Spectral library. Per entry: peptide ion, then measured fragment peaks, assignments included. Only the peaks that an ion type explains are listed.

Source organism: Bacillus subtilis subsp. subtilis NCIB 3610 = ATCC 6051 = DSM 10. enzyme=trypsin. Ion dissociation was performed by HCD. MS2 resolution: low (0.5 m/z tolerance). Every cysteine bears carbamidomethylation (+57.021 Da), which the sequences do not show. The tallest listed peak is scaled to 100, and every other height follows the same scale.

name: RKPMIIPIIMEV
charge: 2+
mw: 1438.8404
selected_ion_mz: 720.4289
mzs: [475.37,949.52,739.37,418.89,1062.64,532.00,711.36,1063.69,950.64,1193.71,378.20,626.32,740.41,836.39,247.14,1165.71,597.40,1194.84,701.38,702.29,662.39,360.16,837.58]
intensities: [100,86,85,68,64,56,44,33,30,29,27,25,24,24,23,20,19,16,14,8,8,7,7]
ann: ["b8++","b8+","b6+","b7++","b9+","b9++","p-H2O++","b9+ 13C","b8+ 13C","b10+","y3+","b5+","b6+ 13C","b7+","y2+","a10+","b10++","b10+ 13C","y6+","y6+ 13C","b11++","y3-H2O+","b7+ 13C"]
Match confidence: confident, 99%

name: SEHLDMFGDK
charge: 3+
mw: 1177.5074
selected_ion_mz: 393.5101
mzs: [319.25,582.24,466.19,354.18,262.22,583.25,336.15,713.22,291.81,233.71,597.18,355.31,301.16,244.15]
intensities: [100,74,60,31,23,16,16,14,10,9,7,7,6,5]
ann: ["y3+","b5+","y4+","b3+","y2+","b5+ 13C","b3-H2O+","b6+","b5++","y4++","y5+","b3+ 13C","y3-H2O+","y2-H2O+"]
Match confidence: confident, 99%

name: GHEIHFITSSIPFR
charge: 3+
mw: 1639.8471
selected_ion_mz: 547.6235
mzs: [807.33,361.42,574.20,419.15,287.79,706.34,808.41,920.43,721.24,619.28,459.39,417.88,437.25,575.23,532.23,420.13,707.37,921.57,468.22,1067.55,722.27,693.23,511.68,834.37,533.42,1068.63]
intensities: [100,66,55,52,49,47,26,25,25,24,20,19,14,13,12,11,11,10,9,8,7,7,6,5,5,5]
ann: ["y7+","b6++","b5+","y3+","b5++","y6+","y7+ 13C","y8+","b6+","y5+","b8-H2O++","b7++","b4+","b5+ 13C","y4+","y3+ 13C","y6+ 13C","y8+ 13C","b8++","y9+","b6+ 13C","a6+","b9++","b7+","y4+ 13C","y9+ 13C"]
Match confidence: confident, 99%

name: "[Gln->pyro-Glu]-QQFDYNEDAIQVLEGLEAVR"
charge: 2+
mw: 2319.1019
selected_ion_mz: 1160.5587
mzs: [502.05,886.42,1113.57,474.15,644.36,240.19,985.61,665.01,1151.54,1094.35,908.08,1114.43,773.22,345.13,456.12,502.93,887.49,637.21,359.17,774.41,1077.39,475.25]
intensities: [100,72,60,53,44,38,38,36,32,29,28,28,27,26,17,16,16,15,15,14,12,12]
ann: ["b4+","y8+","y10+","y4+","y6+","b2+","y9+","b5+","p-H2O++","b9+","b7+","y10+ 13C","y7+","y3+","y4-H2O+","b4+ 13C","y8+ 13C","a5+","a3+","y7+ 13C","b9-NH3+","y4+ 13C"]
Match confidence: confident, 99%